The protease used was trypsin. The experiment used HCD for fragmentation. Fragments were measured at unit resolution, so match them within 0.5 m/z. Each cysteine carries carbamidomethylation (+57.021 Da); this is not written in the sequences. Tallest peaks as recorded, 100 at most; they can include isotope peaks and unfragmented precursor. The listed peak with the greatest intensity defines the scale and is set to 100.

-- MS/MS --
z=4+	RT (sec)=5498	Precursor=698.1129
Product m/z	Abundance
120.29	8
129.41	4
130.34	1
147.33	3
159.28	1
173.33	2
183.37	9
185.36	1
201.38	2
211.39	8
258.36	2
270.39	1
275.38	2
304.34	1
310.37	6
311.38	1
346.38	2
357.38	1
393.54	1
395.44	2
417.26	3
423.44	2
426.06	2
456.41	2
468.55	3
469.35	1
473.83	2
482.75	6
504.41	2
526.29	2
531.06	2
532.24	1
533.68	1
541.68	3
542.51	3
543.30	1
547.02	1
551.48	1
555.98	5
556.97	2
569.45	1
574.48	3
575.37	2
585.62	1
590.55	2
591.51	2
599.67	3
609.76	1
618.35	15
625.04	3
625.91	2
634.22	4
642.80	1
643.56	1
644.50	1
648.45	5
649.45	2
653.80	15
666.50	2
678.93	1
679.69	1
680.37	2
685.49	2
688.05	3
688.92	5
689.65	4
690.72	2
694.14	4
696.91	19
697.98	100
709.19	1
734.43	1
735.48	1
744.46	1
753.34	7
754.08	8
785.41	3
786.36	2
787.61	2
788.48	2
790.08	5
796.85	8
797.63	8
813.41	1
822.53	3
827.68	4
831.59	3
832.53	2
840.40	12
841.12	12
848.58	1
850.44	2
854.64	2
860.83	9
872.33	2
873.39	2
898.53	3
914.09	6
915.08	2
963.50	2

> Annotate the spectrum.
147.33 (y1), 275.38 (y2), 346.38 (y3), 417.26 (y4), 504.41 (y5), 648.45 (y7), 785.41 (y8), 653.80 (y14++), 753.34 (y16++), 796.85 (y17++), 840.40 (y18++), 914.09 (y19++), 790.08 (y24+++), 860.83 (y26+++), 211.39 (b2), 310.37 (b3), 423.44 (b4), 551.48 (b5), 666.50 (b6), 426.06 (b8++), 482.75 (b9++), 555.98 (b10++), 599.67 (b11++), 183.37 (a2), 120.29 (Imm-F), 786.36 (y8 isotope)

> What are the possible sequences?
PLVLKDPSLFSSLSASSTSSHGSSAAQK 0.99

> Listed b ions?
b2, b3, b4, b5, b6, b8, b9, b10 and b11.

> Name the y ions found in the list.
y1, y2, y3, y4, y5, y7, y8, y14, y16, y17, y18, y19, y24 and y26.

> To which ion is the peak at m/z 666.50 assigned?
The peak at m/z 666.50 is the ion b6, which here means the first 6 residues (PLVLKD), charge 1+.